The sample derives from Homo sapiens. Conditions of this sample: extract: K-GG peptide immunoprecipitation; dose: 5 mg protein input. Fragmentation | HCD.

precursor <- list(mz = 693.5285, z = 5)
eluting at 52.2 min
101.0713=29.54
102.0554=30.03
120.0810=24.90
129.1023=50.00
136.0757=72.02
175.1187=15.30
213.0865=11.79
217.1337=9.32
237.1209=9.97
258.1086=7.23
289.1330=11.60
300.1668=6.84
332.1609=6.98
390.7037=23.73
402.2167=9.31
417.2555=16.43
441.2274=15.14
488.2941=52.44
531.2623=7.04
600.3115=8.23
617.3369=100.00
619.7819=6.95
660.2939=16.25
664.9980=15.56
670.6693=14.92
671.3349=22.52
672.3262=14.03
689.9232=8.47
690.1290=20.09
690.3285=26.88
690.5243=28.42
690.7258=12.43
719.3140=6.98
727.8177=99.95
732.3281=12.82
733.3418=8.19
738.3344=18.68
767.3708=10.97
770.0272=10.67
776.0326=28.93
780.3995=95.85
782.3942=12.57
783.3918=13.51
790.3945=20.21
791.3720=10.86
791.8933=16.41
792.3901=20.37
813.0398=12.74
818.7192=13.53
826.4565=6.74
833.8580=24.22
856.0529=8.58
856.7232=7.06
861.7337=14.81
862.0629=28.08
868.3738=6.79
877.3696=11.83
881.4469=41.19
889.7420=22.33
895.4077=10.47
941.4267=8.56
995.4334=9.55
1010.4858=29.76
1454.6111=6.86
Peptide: C[Carbamidomethyl]KLEEMGFKDTDPDSKPFSLQETYEAKRN, 98%
Modified residues: carbamidomethylation on C1; Chemical formula: C149H231N39O52S2; Intensity explained: 76%; Neutral mass: 3462.606 Da
Fragment annotation: y3 at 417.2555, y4 at 488.2941, y5 at 617.3369, y6 at 780.3995, y6++ at 390.7037, y7 at 881.4469, y7++ at 441.2274, y8 at 1010.4858, y13++ at 791.8933, y17+++ at 670.6693, b2 at 289.1330, b3 at 402.2167, b4 at 531.2623, b8 at 995.4334, b10++ at 619.7819, b12++ at 727.8177, b14++ at 833.8580, b15++ at 877.3696, b16++ at 941.4267, b19+++ at 738.3344, b20+++ at 776.0326, b21+++ at 818.7192, b22+++ at 861.7337, b23+++ at 895.4077, y5-NH3 at 600.3115, y5-H2O++ at 300.1668, b15-H2O++ at 868.3738, prec-H2O^5 at 689.9232, prec-NH3^5 at 690.1290, internal DP at 213.0865, internal QE at 258.1086, internal PFS at 332.1609, Imm-Q at 101.0713, Imm-E at 102.0554, Imm-F at 120.0810, Imm-Y at 136.0757, prec-NH3^5 isotope at 690.3285, prec-NH3^5 2nd isotope at 690.5243, prec-NH3^5 3rd isotope at 690.7258, y13++ isotope at 792.3901, b22+++ isotope at 862.0629